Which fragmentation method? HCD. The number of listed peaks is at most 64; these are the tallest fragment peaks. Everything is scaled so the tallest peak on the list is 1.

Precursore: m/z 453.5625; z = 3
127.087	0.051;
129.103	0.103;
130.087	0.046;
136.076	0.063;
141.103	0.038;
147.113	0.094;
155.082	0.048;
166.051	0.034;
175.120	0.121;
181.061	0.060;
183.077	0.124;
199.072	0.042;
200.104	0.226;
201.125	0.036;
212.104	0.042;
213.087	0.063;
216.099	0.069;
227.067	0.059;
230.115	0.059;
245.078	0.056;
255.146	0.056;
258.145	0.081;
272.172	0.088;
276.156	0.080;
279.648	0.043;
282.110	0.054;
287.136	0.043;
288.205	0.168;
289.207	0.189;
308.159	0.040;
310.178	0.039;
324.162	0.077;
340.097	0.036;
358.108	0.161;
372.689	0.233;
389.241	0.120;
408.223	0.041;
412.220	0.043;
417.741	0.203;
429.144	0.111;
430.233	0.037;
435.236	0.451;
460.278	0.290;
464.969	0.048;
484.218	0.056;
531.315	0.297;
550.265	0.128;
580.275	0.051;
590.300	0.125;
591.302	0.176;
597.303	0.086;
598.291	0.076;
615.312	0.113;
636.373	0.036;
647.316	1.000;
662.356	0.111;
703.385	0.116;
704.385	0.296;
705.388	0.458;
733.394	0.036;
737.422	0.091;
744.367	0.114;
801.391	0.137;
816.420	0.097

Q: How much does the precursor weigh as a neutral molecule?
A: Take the m/z, subtract 1.00728, multiply what remains by 3, and you get 1357.666 Da.

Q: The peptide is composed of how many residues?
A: It contains 12 residues.

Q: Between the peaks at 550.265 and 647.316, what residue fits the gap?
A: Subtraction gives 97.051, which matches the residue mass of proline (P) (97.053).

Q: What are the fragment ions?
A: 136.08: imm(Y) | 175.12: y1+ | 201.13: b2+ | 255.15: y2-NH3+ | 272.17: y2+ | 287.14: int TQG | 324.16: y5++ | 372.69: y6++ | 412.22: b4-H2O+ | 430.23: b4+ | 435.24: y3+ | 550.27: y4+ | 597.30: b6-H2O+ | 598.29: b6-NH3+ | 615.31: b6+ | 647.32: y5+ | 744.37: y6+ | 801.39: y7+

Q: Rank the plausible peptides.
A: LSQTQGPPDYPR
Estimated confidence: secure, 99%
Could also be: none in contention

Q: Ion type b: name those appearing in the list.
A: b2, b4 and b6.